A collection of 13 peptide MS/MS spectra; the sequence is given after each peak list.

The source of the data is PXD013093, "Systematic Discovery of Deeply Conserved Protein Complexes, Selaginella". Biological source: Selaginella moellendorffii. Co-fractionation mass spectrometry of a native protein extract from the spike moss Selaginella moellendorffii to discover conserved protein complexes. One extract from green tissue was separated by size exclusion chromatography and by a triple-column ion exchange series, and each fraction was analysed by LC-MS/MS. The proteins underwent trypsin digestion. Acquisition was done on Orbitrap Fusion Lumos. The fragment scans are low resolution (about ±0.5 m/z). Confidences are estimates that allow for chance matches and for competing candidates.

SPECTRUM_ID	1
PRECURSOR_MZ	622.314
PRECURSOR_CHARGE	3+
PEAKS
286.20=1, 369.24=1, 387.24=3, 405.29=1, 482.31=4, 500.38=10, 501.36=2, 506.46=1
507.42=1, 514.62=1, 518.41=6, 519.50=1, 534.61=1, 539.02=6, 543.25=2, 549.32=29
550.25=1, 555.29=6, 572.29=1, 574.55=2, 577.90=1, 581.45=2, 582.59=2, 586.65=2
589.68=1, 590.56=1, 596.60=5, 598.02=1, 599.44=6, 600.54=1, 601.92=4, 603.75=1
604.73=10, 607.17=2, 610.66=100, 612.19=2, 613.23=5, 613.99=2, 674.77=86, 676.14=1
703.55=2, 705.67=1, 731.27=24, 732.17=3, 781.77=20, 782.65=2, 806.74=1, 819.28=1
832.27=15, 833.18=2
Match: DSTTIVGDGSTQEAVTKR
Confidence: 0.90
Alternatives: none
Assignments:
- 539.02: y10^2
- 596.60: y11^2
- 674.77: y13^2
- 731.27: y14^2
- 781.77: y15^2
- 832.27: y16^2
- 555.29: y16^3
- 518.41: b5
- 549.32: y16-18^3
- 500.38: b5-18
- 599.44: b6-18
- 501.36: b5-18+i
- 519.50: b5+i
- 600.54: b6-18+i

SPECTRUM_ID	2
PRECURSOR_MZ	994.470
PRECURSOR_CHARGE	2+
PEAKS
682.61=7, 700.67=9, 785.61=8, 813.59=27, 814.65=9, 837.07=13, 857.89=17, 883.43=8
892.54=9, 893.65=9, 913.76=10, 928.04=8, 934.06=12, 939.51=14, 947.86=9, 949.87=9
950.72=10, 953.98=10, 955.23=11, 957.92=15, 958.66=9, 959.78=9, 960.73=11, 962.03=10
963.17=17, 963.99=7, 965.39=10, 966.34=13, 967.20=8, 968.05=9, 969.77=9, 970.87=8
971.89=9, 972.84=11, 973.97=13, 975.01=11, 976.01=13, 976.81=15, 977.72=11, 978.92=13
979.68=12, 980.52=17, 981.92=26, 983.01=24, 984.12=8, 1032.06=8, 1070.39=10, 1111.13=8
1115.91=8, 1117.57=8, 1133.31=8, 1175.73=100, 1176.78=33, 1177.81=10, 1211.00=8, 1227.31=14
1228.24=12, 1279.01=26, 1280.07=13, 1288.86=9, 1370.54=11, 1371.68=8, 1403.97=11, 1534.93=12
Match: AVLAVMDIPDASEEEQDR
Confidence: 0.90
Alternatives: none
Assignments:
- 892.54: y7
- 1175.73: y10
- 1288.86: y11
- 1534.93: y13
- 700.67: b7
- 813.59: b8
- 682.61: b7-18
- 785.61: a8
- 814.65: b8+i
- 1176.78: y10+i

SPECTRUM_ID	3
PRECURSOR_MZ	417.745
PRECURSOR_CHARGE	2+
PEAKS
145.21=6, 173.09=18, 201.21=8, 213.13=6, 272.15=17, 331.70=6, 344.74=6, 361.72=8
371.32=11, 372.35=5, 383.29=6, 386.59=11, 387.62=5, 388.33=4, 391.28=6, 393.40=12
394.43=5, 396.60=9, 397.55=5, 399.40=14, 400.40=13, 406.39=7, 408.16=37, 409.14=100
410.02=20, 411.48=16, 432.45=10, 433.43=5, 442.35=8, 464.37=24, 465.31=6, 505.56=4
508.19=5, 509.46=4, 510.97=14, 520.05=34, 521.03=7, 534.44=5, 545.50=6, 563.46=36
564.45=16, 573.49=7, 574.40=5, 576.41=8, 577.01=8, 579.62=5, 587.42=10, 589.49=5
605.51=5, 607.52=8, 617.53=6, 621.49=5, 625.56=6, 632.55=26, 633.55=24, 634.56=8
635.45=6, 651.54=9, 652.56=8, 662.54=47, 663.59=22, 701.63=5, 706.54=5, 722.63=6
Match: TAVVAFAR
Confidence: 0.98
Alternatives: none
Assignments:
- 393.40: y3
- 464.37: y4
- 563.46: y5
- 662.54: y6
- 173.09: b2
- 272.15: b3
- 371.32: b4
- 442.35: b5
- 589.49: b6
- 145.21: a2
- 409.14: precursor-18^2
- 465.31: y4+i
- 564.45: y5+i
- 663.59: y6+i

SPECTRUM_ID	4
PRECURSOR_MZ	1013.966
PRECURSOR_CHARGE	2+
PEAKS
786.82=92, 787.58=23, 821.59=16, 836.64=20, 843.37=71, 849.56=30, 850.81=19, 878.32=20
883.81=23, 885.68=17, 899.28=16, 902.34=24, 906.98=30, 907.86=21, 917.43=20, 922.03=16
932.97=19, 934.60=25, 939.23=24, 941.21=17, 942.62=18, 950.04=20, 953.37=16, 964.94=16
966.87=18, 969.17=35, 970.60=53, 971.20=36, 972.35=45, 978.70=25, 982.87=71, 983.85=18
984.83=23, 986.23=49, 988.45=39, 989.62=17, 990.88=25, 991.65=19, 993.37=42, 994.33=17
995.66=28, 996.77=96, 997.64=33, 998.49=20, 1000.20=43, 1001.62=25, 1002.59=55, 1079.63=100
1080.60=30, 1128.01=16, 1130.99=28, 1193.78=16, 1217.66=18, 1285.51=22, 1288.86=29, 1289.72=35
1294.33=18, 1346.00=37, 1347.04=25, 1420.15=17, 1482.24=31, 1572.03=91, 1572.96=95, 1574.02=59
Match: DVQLPADPQDSTTEEEPR
Confidence: 0.90
Alternatives: none
Assignments:
- 1288.86: y11
- 1572.03: y14
- 786.82: y14^2
- 843.37: y15^2
- 836.64: b8
- 1079.63: b10
- 1080.60: b10+i
- 1572.96: y14+i

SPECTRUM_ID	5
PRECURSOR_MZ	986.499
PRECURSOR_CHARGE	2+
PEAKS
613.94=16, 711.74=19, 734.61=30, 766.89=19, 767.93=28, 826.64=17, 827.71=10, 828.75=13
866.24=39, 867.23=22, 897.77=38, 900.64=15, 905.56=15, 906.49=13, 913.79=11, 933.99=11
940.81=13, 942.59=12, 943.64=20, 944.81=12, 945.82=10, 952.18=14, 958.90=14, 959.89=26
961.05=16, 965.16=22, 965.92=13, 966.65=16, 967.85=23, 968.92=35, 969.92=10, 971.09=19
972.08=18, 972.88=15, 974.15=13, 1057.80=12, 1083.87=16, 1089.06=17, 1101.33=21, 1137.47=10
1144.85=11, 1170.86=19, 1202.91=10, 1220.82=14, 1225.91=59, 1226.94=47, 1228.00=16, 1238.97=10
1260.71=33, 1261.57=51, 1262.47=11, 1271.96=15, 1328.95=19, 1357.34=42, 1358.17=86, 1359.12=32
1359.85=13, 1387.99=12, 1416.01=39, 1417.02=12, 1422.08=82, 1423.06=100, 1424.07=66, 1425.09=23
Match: LGDASISGTSSVYPFTELK
Confidence: 0.90
Alternatives: none
Taxon: Selaginella moellendorffii
Assignments:
- 734.61: y6
- 897.77: y7
- 1083.87: y9
- 1170.86: y10
- 1271.96: y11
- 1328.95: y12
- 1416.01: y13
- 1238.97: b13
- 1057.80: b12-18
- 1220.82: b13-18
- 1417.02: y13+i

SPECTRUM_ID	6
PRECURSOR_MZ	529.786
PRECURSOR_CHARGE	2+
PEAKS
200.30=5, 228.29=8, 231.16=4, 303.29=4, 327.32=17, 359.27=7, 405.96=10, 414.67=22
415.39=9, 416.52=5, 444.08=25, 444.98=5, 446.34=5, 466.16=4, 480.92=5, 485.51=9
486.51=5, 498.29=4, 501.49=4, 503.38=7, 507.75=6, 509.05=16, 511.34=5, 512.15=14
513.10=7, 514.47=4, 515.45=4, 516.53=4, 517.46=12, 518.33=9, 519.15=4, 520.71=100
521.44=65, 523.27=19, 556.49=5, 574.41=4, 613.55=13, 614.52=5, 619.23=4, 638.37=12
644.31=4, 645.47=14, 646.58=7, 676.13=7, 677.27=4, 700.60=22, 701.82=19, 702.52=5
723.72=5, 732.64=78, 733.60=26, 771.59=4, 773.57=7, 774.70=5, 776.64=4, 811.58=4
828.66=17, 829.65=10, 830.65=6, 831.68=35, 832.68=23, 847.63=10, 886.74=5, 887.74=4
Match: MVQSGAAPLGK
Confidence: 0.95
Alternatives: none
Assignments:
- 485.51: y5
- 613.55: y7
- 700.60: y8
- 828.66: y9
- 359.27: b3
- 446.34: b4
- 503.38: b5
- 574.41: b6
- 645.47: b7
- 811.58: y9-17
- 405.96: y9-18^2
- 520.71: precursor-18^2
- 614.52: y7+i
- 646.58: b7+i
- 829.65: y9+i

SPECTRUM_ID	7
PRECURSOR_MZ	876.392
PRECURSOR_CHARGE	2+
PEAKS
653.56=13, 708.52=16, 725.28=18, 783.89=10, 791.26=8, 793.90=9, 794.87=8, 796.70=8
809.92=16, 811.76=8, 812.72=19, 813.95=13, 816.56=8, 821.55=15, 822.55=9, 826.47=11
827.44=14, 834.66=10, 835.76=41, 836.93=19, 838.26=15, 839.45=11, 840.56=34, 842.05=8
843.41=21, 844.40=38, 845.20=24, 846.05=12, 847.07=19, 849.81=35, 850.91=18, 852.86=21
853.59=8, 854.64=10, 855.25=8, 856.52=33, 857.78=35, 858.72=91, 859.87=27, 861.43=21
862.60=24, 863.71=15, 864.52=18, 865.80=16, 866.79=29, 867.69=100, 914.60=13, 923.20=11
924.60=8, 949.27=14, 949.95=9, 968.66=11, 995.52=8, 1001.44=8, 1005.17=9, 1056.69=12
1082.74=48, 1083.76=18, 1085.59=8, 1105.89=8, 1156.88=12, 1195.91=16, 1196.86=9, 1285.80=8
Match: QGQDQLNM(ox)IEESESK
Confidence: 0.90
Alternatives: none
Assignments:
- 821.55: y7
- 1082.74: y9
- 867.69: precursor-18^2
- 822.55: y7+i
- 1083.76: y9+i

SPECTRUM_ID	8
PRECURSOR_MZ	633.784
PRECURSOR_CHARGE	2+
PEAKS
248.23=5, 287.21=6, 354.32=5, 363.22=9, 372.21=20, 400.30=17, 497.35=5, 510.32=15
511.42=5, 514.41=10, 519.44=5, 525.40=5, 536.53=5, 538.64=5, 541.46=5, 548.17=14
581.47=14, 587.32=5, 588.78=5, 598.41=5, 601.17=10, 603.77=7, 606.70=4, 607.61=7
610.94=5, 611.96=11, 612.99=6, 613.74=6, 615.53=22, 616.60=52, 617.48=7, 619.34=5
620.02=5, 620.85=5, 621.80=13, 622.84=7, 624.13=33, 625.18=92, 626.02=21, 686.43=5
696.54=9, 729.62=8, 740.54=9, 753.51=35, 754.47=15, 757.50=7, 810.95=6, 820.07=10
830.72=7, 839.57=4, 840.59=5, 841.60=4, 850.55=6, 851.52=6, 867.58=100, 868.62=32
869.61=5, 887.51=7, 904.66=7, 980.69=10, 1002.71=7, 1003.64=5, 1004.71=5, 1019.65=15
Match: GDNINGDAFDTK
Confidence: 0.99
Alternatives: none
Assignments:
- 248.23: y2
- 363.22: y3
- 510.32: y4
- 581.47: y5
- 696.54: y6
- 753.51: y7
- 867.58: y8
- 980.69: y9
- 548.17: y10^2
- 287.21: b3
- 400.30: b4
- 514.41: b5
- 686.43: b7
- 757.50: b8
- 904.66: b9
- 1019.65: b10
- 850.55: y8-17
- 497.35: b5-17
- 740.54: b8-17
- 887.51: b9-17
- 372.21: a4
- 625.18: precursor-18^2
- 511.42: y4+i
- 754.47: y7+i
- 868.62: y8+i

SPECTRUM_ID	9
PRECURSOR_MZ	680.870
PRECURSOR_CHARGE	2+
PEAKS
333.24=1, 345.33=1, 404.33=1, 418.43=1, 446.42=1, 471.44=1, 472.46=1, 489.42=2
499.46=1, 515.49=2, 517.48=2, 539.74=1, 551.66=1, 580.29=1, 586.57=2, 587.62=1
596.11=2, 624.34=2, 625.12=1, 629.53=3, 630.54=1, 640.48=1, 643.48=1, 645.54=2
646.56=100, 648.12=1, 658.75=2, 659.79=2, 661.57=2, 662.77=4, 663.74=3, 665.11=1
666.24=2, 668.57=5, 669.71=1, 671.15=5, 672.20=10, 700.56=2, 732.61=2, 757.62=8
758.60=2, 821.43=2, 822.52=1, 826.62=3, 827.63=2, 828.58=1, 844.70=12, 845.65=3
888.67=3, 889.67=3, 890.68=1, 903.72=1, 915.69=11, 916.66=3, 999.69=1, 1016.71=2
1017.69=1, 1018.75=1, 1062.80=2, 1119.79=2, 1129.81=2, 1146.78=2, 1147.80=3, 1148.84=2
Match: IGAGFASGANGLIGR
Confidence: 0.99
Alternatives: none
Taxon: Selaginella moellendorffii
Assignments:
- 515.49: y5
- 629.53: y6
- 700.56: y7
- 757.62: y8
- 844.70: y9
- 915.69: y10
- 826.62: y9-18
- 672.20: precursor-18^2
- 630.54: y6+i
- 758.60: y8+i
- 845.65: y9+i
- 916.66: y10+i

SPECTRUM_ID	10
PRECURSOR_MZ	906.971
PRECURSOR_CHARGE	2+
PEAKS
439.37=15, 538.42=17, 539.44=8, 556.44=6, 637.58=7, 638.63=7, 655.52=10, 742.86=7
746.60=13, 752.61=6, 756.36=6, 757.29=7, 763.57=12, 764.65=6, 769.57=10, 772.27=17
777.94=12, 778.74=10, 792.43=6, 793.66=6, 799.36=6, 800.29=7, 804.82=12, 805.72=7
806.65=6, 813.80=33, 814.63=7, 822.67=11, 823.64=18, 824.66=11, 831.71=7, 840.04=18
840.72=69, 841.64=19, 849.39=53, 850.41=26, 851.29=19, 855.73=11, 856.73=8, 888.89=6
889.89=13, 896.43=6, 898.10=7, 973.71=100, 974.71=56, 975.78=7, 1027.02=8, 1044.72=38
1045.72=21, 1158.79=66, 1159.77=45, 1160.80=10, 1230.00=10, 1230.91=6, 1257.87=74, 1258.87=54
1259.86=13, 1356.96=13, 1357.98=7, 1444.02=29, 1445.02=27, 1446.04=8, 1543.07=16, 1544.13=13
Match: NGVVSVVNAPLSEEEAAK
Confidence: 0.99
Alternatives: none
Assignments:
- 763.57: y7
- 973.71: y9
- 1044.72: y10
- 1158.79: y11
- 1257.87: y12
- 1356.96: y13
- 1444.02: y14
- 1543.07: y15
- 772.27: y15^2
- 556.44: b6
- 655.52: b7
- 769.57: b8
- 840.72: b9
- 746.60: y7-17
- 439.37: b5-18
- 538.42: b6-18
- 637.58: b7-18
- 638.63: b7-17
- 752.61: b8-17
- 822.67: b9-18
- 823.64: b9-17
- 898.10: precursor-18^2
- 764.65: y7+i
- 824.66: b9-17+i
- 841.64: b9+i
- 974.71: y9+i
- 1045.72: y10+i
- 1159.77: y11+i
- 1258.87: y12+i
- 1357.98: y13+i
- 1445.02: y14+i
- 1544.13: y15+i

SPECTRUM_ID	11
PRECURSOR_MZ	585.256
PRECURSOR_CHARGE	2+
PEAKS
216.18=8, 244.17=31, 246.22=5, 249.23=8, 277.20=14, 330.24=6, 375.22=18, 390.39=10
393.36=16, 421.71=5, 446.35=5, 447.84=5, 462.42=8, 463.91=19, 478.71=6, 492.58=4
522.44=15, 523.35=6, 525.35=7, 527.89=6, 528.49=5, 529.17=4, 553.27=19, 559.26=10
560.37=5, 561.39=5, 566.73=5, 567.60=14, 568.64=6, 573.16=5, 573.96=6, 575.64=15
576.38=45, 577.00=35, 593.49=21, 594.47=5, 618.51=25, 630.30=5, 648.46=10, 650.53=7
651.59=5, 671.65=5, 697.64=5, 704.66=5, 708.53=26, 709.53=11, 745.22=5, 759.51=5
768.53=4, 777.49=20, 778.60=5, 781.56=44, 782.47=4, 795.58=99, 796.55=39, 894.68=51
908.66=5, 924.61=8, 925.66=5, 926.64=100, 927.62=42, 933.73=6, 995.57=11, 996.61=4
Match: GWMSDAEFAR
Confidence: 0.99
Alternatives: none
Taxon: Selaginella moellendorffii
Assignments:
- 246.22: y2
- 393.36: y3
- 522.44: y4
- 593.49: y5
- 708.53: y6
- 795.58: y7
- 926.64: y8
- 463.91: y8^2
- 244.17: b2
- 375.22: b3
- 462.42: b4
- 648.46: b6
- 777.49: b7
- 924.61: b8
- 995.57: b9
- 759.51: b7-18
- 576.38: precursor-18^2
- 523.35: y4+i
- 594.47: y5+i
- 709.53: y6+i
- 796.55: y7+i
- 925.66: b8+i
- 927.62: y8+i
- 996.61: b9+i

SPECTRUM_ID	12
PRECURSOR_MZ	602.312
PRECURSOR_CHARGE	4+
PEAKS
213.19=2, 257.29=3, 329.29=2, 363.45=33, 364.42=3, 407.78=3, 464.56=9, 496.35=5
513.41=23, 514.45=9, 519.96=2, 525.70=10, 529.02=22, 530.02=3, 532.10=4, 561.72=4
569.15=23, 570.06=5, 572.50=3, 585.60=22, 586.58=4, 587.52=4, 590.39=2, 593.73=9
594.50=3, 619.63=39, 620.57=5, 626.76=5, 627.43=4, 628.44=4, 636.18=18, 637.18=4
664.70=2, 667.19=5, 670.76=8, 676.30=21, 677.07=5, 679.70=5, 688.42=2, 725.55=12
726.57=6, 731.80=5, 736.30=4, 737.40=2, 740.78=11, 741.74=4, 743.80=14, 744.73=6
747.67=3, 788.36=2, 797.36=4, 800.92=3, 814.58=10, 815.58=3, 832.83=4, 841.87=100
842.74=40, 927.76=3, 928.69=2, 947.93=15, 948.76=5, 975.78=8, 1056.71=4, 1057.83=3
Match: RGDGGELELELTSKPVPDPSPGR
Confidence: 0.99
Alternatives: none
Assignments:
- 513.41: y5
- 628.44: y6
- 725.55: y7
- 363.45: y7^2
- 525.70: y10^2
- 569.15: y11^2
- 619.63: y12^2
- 676.30: y13^2
- 740.78: y14^2
- 572.50: b6
- 814.58: b8
- 927.76: b9
- 464.56: b9^2
- 1056.71: b10
- 529.02: b10^2
- 585.60: b11^2
- 636.18: b12^2
- 679.70: b13^2
- 743.80: b14^2
- 841.87: b16^2
- 947.93: b18^2
- 670.76: b13-18^2
- 514.45: y5+i
- 726.57: y7+i
- 815.58: b8+i
- 1057.83: b10+i

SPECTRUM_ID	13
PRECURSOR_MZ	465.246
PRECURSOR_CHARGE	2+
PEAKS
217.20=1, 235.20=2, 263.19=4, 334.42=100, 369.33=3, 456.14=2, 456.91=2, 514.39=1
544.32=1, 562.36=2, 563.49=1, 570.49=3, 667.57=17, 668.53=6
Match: FDPPQGIR
Confidence: 0.90
Alternatives: none
Assignments:
- 570.49: y5
- 667.57: y6
- 334.42: y6^2
- 263.19: b2
- 668.53: y6+i